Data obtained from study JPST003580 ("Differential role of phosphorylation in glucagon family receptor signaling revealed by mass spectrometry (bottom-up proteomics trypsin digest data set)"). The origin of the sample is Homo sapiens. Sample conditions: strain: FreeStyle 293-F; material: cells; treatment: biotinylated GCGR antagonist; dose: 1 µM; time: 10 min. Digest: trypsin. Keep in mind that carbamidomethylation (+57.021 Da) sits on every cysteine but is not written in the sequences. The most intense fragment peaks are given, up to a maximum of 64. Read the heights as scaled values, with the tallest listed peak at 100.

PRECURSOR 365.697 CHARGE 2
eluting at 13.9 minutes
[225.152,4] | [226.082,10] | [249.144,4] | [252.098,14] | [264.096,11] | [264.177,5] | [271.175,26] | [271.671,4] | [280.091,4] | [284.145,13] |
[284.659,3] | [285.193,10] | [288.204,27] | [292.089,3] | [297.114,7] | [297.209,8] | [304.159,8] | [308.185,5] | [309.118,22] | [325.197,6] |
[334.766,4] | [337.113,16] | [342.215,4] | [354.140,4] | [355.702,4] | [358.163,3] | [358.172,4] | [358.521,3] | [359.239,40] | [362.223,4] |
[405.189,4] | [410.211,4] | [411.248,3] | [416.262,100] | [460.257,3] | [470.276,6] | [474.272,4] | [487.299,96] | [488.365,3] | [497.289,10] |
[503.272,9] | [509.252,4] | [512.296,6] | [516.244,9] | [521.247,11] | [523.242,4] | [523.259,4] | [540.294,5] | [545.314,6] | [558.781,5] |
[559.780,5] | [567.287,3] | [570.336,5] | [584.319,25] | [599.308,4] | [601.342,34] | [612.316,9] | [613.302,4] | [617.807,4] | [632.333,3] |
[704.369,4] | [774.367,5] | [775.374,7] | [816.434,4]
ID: ENAGALR
Confidence: 0.99
Modified residues: none | Molecular formula: C29H51N11O11 | Theoretical neutral mass: 729.3770 Da | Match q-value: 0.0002 | Precursor neutral mass: 729.379 Da | Stretches of unproven order: L6-R7
Identified fragments: 416.262 = y4; 487.299 = y5; 359.239 = y3; 601.342 = y6; 288.204 = y2; 271.175 = y2-17; 584.319 = y6-17; 226.082 = b2-18; 470.276 = y5-17; 342.215 = y3-17; 354.140 = b4-18